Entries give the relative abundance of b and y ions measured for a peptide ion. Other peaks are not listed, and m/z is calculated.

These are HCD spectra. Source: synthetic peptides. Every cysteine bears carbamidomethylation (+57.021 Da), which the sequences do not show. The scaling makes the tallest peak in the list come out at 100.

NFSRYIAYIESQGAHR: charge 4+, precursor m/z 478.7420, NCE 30
175.1190 -- 45 "y(1)"
262.1186 -- 5 "b(2)"
284.6512 -- 5 "y(5) 2+"
312.1779 -- 10 "y(2)"
328.1672 -- 34 "y(6) 2+"
383.2150 -- 9 "y(3)"
392.6884 -- 33 "y(7) 2+"
440.2365 -- 89 "y(4)"
449.2305 -- 50 "y(8) 2+"
530.7621 -- 29 "y(9) 2+"
550.9498 -- 11 "y(14) 3+"
566.2807 -- 38 "y(10) 2+"
568.2950 -- 25 "y(5)"
655.3270 -- 98 "y(6)"
668.3151 -- 24 "b(5)"
784.3696 -- 100 "y(7)"
852.4363 -- 21 "b(7)"
897.4537 -- 22 "y(8)"
1015.4996 -- 10 "b(8)"

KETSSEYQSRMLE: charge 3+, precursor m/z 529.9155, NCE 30
148.0604 -- 100 "y(1)"
258.1448 -- 6 "b(2)"
261.1445 -- 10 "y(2)"
359.1925 -- 3 "b(3)"
382.1920 -- 4 "y(6) 2+"
446.2245 -- 3 "b(4)"
463.7237 -- 6 "y(7) 2+"
533.2566 -- 11 "b(5)"
548.2861 -- 9 "y(4)"
598.7808 -- 29 "b(10) 2+"
635.3181 -- 85 "y(5)"
662.2991 -- 74 "b(6)"
664.3010 -- 37 "b(11) 2+"
720.8430 -- 26 "b(12) 2+"
763.3767 -- 41 "y(6)"
825.3625 -- 13 "b(7)"
926.4400 -- 6 "y(7)"

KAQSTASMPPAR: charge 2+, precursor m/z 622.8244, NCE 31
175.1190 -- 25 "y(1)"
200.1394 -- 16 "b(2)"
246.1561 -- 13 "y(2)"
328.1979 -- 24 "b(3)"
343.2088 -- 10 "y(3)"
440.2616 -- 100 "y(4)"
571.3021 -- 17 "y(5)"
587.3148 -- 18 "b(6)"
658.3341 -- 85 "y(6)"
729.3712 -- 79 "y(7)"
805.3873 -- 31 "b(8)"
830.4189 -- 53 "y(8)"
917.4509 -- 96 "y(9)"
1045.5095 -- 48 "y(10)"
1070.5299 -- 14 "b(11)"
1116.5466 -- 90 "y(11)"